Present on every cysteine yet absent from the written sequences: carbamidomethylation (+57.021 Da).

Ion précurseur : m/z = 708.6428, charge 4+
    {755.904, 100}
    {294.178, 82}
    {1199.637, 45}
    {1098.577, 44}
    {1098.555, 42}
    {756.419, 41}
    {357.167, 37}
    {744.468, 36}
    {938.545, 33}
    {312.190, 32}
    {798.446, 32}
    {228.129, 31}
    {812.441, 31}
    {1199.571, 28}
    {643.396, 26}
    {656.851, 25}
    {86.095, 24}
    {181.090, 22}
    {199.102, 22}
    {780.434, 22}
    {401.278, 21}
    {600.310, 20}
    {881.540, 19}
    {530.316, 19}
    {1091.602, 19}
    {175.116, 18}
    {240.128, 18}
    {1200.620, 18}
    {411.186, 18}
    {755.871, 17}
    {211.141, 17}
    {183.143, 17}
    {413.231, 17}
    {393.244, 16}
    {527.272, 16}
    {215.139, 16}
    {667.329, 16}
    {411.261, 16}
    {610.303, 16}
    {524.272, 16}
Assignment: VQELGLSAPLTVLPTITCGHTIEILR, good, 90%
Modified residues: only the fixed ones
Error: -7.3 ppm
Bond coverage: 10 of 25
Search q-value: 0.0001
Taxon: Homo sapiens
Observed mass: 2830.542 Da
Order not fixed by the main ion series: V1-G5, L6-A8, P9-V12, P14-T15, G19-H20, T21-L25
Peak identities:
    {755.904, 100} y13 2+
    {294.178, 82} internal PLT-H2O
    {1199.637, 45} y10
    {1098.577, 44} y9
    {1098.555, 42} n/a
    {756.419, 41} n/a
    {357.167, 37} n/a
    {744.468, 36} y6
    {938.545, 33} y8
    {312.190, 32} internal PLT
    {798.446, 32} b8
    {228.129, 31} n/a
    {812.441, 31} y14 2+
    {1199.571, 28} n/a
    {643.396, 26} n/a
    {656.851, 25} y11 2+
    {86.095, 24} L/I immonium
    {181.090, 22} n/a
    {199.102, 22} n/a
    {780.434, 22} b8-H2O
    {401.278, 21} n/a
    {600.310, 20} y10 2+
    {881.540, 19} n/a
    {530.316, 19} n/a
    {1091.602, 19} b11-H2O
    {175.116, 18} y1
    {240.128, 18} n/a
    {1200.620, 18} n/a
    {411.186, 18} n/a
    {755.871, 17} n/a
    {211.141, 17} n/a
    {183.143, 17} n/a
    {413.231, 17} n/a
    {393.244, 16} n/a
    {527.272, 16} b5
    {215.139, 16} internal LT
    {667.329, 16} n/a
    {411.261, 16} internal PLTV
    {610.303, 16} n/a
    {524.272, 16} n/a

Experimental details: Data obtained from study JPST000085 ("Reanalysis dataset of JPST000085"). The sample was taken from Homo sapiens. Sample conditions: strain: 585A1 induced pluripotent stem cell line; material: cells. Proteins were proteolysed with trypsin. Data were collected on TripleTOF 5600.